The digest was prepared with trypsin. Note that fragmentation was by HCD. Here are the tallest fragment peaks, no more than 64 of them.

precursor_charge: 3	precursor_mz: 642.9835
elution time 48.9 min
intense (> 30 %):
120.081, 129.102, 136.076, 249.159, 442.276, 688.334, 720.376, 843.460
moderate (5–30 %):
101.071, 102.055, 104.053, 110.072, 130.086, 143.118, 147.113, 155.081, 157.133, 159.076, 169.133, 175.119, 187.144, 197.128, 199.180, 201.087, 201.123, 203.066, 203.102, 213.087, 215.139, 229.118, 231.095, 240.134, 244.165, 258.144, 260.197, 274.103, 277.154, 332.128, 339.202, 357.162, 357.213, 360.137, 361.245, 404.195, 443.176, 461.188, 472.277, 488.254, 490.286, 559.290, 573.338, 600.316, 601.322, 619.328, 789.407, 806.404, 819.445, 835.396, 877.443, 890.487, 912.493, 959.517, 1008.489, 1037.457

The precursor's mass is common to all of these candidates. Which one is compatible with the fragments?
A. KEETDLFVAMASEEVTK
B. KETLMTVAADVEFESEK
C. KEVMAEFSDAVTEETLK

Candidate C: KEVMAEFSDAVTEETLK. Looking at matched b and y ions, we get 3 for A, 4 for B and 15 for C.

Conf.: 99%
Annotation: 102.055 is E immonium | 104.053 is M immonium | 120.081 is F immonium | 129.102 is y1-H2O | 130.086 is y1-NH3 | 147.113 is y1 | 187.144 is TL-CO internal | 197.128 is TL-H2O internal | 201.087 is AE internal | 201.123 is VT internal | 203.066 is SD internal | 215.139 is TL internal | 229.118 is EV internal | 240.134 is b2-H2O | 258.144 is b2 | 260.197 is y2 | 274.103 is SDA internal | 332.128 is MAE internal | 339.202 is b3-H2O | 357.213 is b3 | 360.137 is TEE internal | 361.245 is y3 | 461.188 is TEET internal | 472.277 is y4-H2O | 488.254 is b4 | 490.286 is y4 | 559.290 is b5 | 601.322 is y5-H2O | 619.328 is y5 | 688.334 is b6 | 720.376 is y6 | 819.445 is y7 | 835.396 is b7 | 890.487 is y8 | 1037.457 is b9